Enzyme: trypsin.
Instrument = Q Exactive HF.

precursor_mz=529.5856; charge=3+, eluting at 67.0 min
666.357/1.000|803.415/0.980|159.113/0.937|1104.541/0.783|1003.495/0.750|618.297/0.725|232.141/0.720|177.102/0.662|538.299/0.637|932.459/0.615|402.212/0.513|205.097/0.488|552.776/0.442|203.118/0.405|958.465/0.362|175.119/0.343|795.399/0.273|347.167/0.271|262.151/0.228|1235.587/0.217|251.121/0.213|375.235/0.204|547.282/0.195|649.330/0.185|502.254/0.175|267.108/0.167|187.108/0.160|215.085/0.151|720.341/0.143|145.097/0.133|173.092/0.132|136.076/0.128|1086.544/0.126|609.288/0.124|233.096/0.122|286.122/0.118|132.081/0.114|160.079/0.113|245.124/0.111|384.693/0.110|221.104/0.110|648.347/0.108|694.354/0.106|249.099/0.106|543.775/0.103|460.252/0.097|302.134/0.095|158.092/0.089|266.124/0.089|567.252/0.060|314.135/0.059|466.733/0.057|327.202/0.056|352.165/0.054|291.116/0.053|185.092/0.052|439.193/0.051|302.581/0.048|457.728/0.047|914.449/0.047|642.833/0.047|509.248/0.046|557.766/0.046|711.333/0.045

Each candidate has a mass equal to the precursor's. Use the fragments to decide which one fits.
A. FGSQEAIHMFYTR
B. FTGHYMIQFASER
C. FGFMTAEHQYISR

C, namely FGFMTAEHQYISR.

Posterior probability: 0.99
Peak annotations: 136.076 [Imm-Y]; 145.097 [TA-CO internal]; 158.092 [y(1)-NH3]; 173.092 [TA internal]; 175.119 [y(1)]; 177.102 [a(2)]; 205.097 [b(2)]; 215.085 [MT-H2O internal]; 233.096 [MT internal]; 245.124 [y(2)-NH3]; 249.099 [EH-H2O internal]; 262.151 [y(2)]; 266.124 [HQ internal]; 267.108 [EH internal]; 302.134 [TAE internal]; 352.165 [b(3)]; 375.235 [y(3)]; 402.212 [y(6)++]; 439.193 [TAEH internal]; 457.728 [y(7)-H2O++]; 466.733 [y(7)++]; 502.254 [y(8)++]; 538.299 [y(4)]; 543.775 [y(9)-H2O++]; 552.776 [y(9)++]; 609.288 [y(10)-H2O++]; 618.297 [y(10)++]; 648.347 [y(5)-H2O]; 649.330 [y(5)-NH3]; 666.357 [y(5)]; 711.333 [y(12)-H2O++]; 720.341 [y(12)++]; 803.415 [y(6)]; 914.449 [y(7)-H2O]; 932.459 [y(7)]; 1003.495 [y(8)]; 1104.541 [y(9)]; 1235.587 [y(10)]